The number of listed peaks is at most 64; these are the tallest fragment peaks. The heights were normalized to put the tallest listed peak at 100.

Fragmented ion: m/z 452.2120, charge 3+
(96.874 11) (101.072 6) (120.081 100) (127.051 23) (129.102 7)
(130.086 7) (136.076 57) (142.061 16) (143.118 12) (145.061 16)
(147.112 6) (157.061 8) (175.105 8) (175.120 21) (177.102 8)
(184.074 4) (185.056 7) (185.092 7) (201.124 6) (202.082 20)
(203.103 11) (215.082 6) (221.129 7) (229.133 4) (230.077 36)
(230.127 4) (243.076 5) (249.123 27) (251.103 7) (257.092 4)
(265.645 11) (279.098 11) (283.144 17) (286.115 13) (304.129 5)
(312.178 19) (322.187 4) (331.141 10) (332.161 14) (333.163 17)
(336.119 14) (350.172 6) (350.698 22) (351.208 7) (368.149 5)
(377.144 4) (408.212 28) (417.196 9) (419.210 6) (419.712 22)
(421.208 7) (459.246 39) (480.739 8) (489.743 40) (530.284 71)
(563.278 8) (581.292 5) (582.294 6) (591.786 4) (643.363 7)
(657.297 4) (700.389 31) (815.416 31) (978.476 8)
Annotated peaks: [(175.120, "y1"), (312.178, "y2"), (459.246, "y3"), (230.127, "y3++"), (530.284, "y4"), (265.645, "y4++"), (643.363, "y5"), (322.187, "y5++"), (700.389, "y6"), (350.698, "y6++"), (815.416, "y7"), (408.212, "y7++"), (978.476, "y8"), (489.743, "y8++"), (563.278, "y9++"), (591.786, "y10++"), (230.077, "b2"), (377.144, "b3"), (480.739, "y8-H2O++"), (145.061, "a1"), (202.082, "a2"), (251.103, "int. YD-CO"), (279.098, "int. YD"), (336.119, "int. YDG"), (120.081, "imm F"), (136.076, "imm Y")]
Proposed peptides:
  [+57.0215]-DGFYDGLAFHR (80%)
  D[+57.0215]GFYDGLAFHR (5%)
Neutral mass: 1353.614 Da

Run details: The proteins were cleaved with trypsin. Acquisition details: instrument Q Exactive, fragmentation HCD.